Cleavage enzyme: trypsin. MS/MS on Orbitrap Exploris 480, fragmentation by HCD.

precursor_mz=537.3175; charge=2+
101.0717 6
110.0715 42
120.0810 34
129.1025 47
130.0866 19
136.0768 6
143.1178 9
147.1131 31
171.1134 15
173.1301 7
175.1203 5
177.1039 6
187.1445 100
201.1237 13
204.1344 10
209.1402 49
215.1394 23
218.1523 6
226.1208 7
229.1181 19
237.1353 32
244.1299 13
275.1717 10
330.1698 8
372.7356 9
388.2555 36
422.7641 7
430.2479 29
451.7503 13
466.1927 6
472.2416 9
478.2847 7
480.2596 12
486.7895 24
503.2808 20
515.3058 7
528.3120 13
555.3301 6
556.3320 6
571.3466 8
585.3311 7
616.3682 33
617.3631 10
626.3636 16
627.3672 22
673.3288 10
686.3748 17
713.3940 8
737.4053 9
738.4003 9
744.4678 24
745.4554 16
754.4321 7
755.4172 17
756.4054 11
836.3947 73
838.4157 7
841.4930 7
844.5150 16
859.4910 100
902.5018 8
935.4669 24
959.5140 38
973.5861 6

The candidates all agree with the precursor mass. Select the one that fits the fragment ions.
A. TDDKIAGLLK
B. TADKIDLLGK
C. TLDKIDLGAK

C, i.e. TLDKIDLGAK. Ion matches (b and y): 2 for A, 3 for B and 15 for C.

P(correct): 99%
Matched peaks:
y1-H2O	129.1025
y1-NH3	130.0866
LG-CO internal	143.1178
y1	147.1131
LG internal	171.1134
a2	187.1445
y2-NH3	201.1237
b2	215.1394
y2	218.1523
LD internal	229.1181
DK internal	244.1299
y3	275.1717
b3	330.1698
y7^2+	372.7356
y4	388.2555
y8^2+	430.2479
DKID internal	472.2416
y9^2+	486.7895
y5	503.2808
parent-H2O^2+	528.3120
b5	571.3466
y6	616.3682
b6	686.3748
y7	744.4678
y8	859.4910